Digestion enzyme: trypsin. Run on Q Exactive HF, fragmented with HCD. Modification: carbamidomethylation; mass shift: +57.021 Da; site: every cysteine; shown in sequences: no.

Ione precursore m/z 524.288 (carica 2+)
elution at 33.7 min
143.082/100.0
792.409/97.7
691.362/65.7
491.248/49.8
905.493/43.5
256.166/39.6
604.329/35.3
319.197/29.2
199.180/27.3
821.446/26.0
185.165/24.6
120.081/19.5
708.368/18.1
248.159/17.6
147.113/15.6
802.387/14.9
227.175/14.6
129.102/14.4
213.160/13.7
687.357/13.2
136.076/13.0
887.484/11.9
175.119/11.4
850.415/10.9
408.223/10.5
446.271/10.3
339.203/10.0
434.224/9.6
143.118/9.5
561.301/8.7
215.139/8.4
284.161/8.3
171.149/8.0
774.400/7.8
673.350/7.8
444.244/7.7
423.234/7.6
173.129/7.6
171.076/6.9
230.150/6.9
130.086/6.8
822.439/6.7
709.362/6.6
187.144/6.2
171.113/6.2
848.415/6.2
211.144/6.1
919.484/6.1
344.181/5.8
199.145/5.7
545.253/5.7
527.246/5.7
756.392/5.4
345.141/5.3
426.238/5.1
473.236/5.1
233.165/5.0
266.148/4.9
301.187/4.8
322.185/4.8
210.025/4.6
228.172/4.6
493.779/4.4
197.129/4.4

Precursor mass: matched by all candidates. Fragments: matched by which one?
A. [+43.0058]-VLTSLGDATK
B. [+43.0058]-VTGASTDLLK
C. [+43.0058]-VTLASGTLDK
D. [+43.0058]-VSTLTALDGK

[+43.0058]-VLTSLGDATK, labeled A. Matched ions (b and y): 12 for A, 3 for B, 5 for C and 5 for D.

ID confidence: 85%
Matched peaks: b1 at 143.082 | y8 at 792.409 | y7 at 691.362 | y5 at 491.248 | y9 at 905.493 | b2 at 256.166 | y6 at 604.329 | y3 at 319.197 | y2 at 248.159 | y1 at 147.113 | y1-H2O at 129.102 | y9-H2O at 887.484 | b3-H2O at 339.203 | y4 at 434.224 | internal LG-CO at 143.118 | internal LT at 215.139 | y8-H2O at 774.400 | y7-H2O at 673.350 | b4 at 444.244 | y2-H2O at 230.150 | y1-NH3 at 130.086 | internal LT-CO at 187.144 | internal LG at 171.113 | internal GDAT at 345.141 | b4-H2O at 426.238 | y5-H2O at 473.236 | y3-H2O at 301.187 | a2 at 228.172 | internal LT-H2O at 197.129